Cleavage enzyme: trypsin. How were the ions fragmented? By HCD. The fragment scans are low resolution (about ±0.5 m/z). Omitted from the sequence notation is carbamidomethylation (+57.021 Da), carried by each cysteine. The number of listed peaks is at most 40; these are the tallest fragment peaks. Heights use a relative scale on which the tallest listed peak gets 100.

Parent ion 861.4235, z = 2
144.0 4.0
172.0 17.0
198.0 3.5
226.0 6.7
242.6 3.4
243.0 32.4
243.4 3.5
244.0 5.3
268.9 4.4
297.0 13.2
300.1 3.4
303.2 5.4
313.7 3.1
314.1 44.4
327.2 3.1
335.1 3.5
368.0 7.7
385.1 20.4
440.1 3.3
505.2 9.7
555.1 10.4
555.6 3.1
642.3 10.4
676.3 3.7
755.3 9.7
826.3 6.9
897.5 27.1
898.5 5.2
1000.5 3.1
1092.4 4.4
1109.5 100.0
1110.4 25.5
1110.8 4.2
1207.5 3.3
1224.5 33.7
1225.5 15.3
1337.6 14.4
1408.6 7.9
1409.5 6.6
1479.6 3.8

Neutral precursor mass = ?
In daltons, 1720.832, from (m/z − 1.00728) × 2.

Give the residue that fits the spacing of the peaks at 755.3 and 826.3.
A residue mass of 71.0, that of alanine (A), matches the observed gap of 71.0.

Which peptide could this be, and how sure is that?
(+43.01)-QAAAIDPDAALHAVCR, strong, 90%

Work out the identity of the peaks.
{"y10": 1109.5, "b3": 314.1, "y11": 1224.5, "b2": 243.0, "y8": 897.5, "y10 isotope": 1110.4, "b4": 385.1, "b1": 172.0, "y11 isotope": 1225.5, "y12": 1337.6, "b3-NH3": 297.0, "y5": 642.3, "y10++": 555.1, "y4": 505.2, "y6": 755.3, "y13": 1408.6, "b4-NH3": 368.0, "y7": 826.3, "b2-NH3": 226.0, "y13 isotope": 1409.5, "y8 isotope": 898.5, "y10-NH3": 1092.4, "a1": 144.0, "y14": 1479.6, "y2": 335.1, "y11-NH3": 1207.5}

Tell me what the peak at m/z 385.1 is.
Peak m/z 385.1 -> b4: the first 4 residues (QAAA), charge 1+.

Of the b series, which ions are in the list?
b1, b2, b3 and b4.